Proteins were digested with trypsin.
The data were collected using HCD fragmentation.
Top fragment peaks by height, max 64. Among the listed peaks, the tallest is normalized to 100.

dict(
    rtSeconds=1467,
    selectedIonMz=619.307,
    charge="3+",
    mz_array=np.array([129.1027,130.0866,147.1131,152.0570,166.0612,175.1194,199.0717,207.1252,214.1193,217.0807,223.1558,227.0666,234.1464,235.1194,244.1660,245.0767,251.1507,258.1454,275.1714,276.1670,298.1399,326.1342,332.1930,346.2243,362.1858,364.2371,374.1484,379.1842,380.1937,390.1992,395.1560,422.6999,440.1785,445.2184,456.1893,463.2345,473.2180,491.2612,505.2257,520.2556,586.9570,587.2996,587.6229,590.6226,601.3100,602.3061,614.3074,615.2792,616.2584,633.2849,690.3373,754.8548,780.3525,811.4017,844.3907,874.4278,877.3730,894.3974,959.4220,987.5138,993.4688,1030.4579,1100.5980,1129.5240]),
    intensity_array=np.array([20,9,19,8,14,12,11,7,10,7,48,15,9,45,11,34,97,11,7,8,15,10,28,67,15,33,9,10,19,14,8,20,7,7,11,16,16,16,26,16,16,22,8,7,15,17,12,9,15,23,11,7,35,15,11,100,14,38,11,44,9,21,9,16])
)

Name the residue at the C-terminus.
The residue is arginine (R).

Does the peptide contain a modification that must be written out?
No reportable modification.

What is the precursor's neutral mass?
The neutral mass is 1854.899 Da, from (m/z − 1.00728) × 3.

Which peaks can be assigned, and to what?
ion	m/z
b2	235.1194
y9	1030.4579
y7++	422.6999
y15+++	586.9570
y4	491.2612
y10	1129.5240
y14++	811.4017
b5	614.3074
y1	175.1194
y12++	690.3373
y8	959.4220
y7	844.3907
y6++	379.1842
a2	207.1252
y13++	754.8548

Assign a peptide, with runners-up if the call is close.
PHLEHLVADSHESTQR (almost certain)